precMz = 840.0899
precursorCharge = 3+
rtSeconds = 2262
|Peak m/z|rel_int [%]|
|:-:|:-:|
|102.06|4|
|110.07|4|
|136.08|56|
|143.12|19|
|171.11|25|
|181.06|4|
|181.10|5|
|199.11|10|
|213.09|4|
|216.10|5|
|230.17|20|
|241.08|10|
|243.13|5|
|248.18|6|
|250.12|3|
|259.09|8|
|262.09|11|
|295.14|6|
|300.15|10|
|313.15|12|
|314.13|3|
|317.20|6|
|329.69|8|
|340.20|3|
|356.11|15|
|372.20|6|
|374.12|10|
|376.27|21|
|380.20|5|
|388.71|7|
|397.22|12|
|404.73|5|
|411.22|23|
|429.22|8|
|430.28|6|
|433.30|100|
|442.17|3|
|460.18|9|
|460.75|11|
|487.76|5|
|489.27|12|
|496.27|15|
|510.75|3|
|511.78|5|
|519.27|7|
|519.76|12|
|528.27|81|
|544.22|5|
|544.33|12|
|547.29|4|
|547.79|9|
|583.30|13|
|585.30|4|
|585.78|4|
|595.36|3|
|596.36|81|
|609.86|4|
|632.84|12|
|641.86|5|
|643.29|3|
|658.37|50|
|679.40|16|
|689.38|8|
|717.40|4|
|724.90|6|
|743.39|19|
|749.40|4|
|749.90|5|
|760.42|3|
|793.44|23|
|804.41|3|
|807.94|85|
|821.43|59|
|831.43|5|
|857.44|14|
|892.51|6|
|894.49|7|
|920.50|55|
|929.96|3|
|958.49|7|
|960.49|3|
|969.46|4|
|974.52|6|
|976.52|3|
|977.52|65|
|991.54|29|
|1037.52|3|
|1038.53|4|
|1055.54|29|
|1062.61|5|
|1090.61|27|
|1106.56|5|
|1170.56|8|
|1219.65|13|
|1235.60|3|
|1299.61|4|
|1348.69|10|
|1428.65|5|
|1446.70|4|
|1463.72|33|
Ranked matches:
  (tmt)-SLNNYVGIEEDPTNM(ox)YGK(tmt) 0.99
Formula: C104[13C]8H174N24[15N]2O37S; Calculated monoisotopic mass: 2517.2463 Da; Matched intensity: 78%; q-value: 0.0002; Taxon: Oceanidesulfovibrio marinus; Neutral mass: 2517.248 Da
What each peak is:
- Imm-E, 102.06
- Imm-Y, 136.08
- int(GI-CO), 143.12
- int(GI), 171.11
- int(PT-H2O), 181.10
- int(PT), 199.11
- int(DP), 213.09
- int(TN), 216.10
- cleaved tag, 230.17
- int(EE-H2O), 241.08
- int(IE), 243.13
- int(EE), 259.09
- int(NM(ox)), 262.09
- int(PTN-H2O), 295.14
- int(GIE), 300.15
- int(PTN), 313.15
- int(DPT), 314.13
- b1+, 317.20
- y4-CH4SO++, 340.20
- int(EED-H2O), 356.11
- y4++, 372.20
- int(EED), 374.12
- y1+, 376.27
- y5-CH4SO++, 397.22
- y5++, 429.22
- b2+, 430.28
- y2+, 433.30
- int(PTNM(ox)), 460.18
- y7-CH4SO++, 496.27
- y7-H2O++, 519.27
- y7-NH3++, 519.76
- y7++, 528.27
- b3+, 544.33
- y3+, 596.36
- b4+, 658.37
- y4-CH4SO+, 679.40
- y4+, 743.39
- a5+, 793.44
- b5-NH3+, 804.41
- b5+, 821.43
- y5+, 857.44
- a6+, 892.51
- y6-CH4SO+, 894.49
- b6+, 920.50
- y6+, 958.49
- b7-NH3+, 960.49
- b7+, 977.52
- y7-CH4SO+, 991.54
- y7-H2O+, 1037.52
- y7-H2O+ 13C, 1038.53
- y7+, 1055.54
- a8+, 1062.61
- b8+, 1090.61
- y8-CH4SO+, 1106.56
- y8+, 1170.56
- b9+, 1219.65
- y9+, 1299.61
- b10+, 1348.69
- y10+, 1428.65
- b11-NH3+, 1446.70
- b11+, 1463.72

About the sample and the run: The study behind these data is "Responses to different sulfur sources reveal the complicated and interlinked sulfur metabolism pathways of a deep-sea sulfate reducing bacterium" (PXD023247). Sampled organism(s): Oceanidesulfovibrio marinus. Experimental condition: run type: fraction series; strain: CS1; material: cells. Digestion protease: trypsin. Instrument and fragmentation method: Q Exactive Plus, HCD.